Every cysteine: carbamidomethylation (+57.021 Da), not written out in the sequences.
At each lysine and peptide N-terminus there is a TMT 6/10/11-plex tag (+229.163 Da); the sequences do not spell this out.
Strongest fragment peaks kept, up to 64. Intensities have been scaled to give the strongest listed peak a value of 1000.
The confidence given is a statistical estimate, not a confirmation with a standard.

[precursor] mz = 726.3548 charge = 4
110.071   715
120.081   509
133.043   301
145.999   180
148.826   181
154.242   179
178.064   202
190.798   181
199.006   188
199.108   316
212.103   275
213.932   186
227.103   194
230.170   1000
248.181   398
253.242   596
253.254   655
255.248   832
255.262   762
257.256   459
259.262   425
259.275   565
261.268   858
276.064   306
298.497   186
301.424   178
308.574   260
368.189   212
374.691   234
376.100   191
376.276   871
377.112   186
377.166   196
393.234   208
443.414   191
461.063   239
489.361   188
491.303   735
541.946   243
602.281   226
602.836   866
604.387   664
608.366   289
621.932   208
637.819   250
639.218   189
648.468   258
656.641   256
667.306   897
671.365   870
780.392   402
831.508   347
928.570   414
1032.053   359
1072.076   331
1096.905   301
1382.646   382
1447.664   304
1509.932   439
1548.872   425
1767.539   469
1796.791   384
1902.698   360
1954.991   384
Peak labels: 376.276 y1+ +K | 491.303 y2+ +D | 604.387 y3+ +L | 831.508 y6+ +GGI | 928.570 y7+ +P | 393.234 b1+ +Y | 667.306 b3+ +CN | 780.392 b4+ +L | 133.043 immonium C(cam) | 230.170 cleaved tag
Putative peptide: YCNLCSAVCDTICQPGGILDK
ID confidence: good
Alternatives: none
PTMs: only the fixed ones | Calculated mass: 2901.3899 Da | Precursor mass error: +0.1 ppm | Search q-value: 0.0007 | Species: Mytilus galloprovincialis | Precursor neutral mass: 2901.390 Da | Stretches of unproven order: C2-N3, C5-Q14, G16-I18

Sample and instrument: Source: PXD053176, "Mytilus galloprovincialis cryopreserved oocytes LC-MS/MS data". Sampled organism(s): Mytilus galloprovincialis. Conditions of this sample: material: oocytes; multiplexed conditions: seawater control, DMSO 1.5 M, ethylene glycol 1.5 M, each cryoprotectant with flash freezing or monitored slow freezing; fraction: 5. Enzymatic digestion was performed using trypsin. Recorded on LTQ Orbitrap Elite.